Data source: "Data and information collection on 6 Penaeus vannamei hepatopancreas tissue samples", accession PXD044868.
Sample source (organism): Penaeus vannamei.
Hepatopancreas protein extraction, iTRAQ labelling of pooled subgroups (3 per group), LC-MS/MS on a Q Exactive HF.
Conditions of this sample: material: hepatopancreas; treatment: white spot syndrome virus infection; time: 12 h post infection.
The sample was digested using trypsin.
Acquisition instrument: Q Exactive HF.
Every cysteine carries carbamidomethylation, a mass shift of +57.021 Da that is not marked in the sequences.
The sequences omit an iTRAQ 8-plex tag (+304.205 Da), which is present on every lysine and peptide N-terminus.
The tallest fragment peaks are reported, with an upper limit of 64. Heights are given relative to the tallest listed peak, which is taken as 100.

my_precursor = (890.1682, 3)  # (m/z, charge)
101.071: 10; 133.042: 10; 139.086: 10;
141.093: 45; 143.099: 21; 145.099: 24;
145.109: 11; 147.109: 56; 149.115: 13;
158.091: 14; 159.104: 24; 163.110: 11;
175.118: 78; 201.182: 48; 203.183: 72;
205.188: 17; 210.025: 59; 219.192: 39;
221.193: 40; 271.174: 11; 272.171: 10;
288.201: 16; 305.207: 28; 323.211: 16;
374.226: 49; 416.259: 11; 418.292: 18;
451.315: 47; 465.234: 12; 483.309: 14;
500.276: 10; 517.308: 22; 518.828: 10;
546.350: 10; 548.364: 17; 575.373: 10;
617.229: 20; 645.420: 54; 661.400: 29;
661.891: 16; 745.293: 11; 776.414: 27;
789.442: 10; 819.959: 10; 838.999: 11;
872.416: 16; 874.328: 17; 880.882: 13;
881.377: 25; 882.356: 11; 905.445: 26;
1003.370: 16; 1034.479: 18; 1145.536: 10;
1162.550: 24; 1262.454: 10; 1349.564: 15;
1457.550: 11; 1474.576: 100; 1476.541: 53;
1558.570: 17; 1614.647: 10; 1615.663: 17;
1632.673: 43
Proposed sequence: KVEALGN(deam)GSTAAEGEPPK
Estimated probability: 75%
Other candidates: -
Precursor neutral mass: 2667.483 Da
Matched peaks:
645.420	y3
451.315	y1
661.400	b7^2+
305.207	cleaved tag
548.364	y2
323.211	y3^2+
483.309	b3^2+
518.828	b4^2+
575.373	b5^2+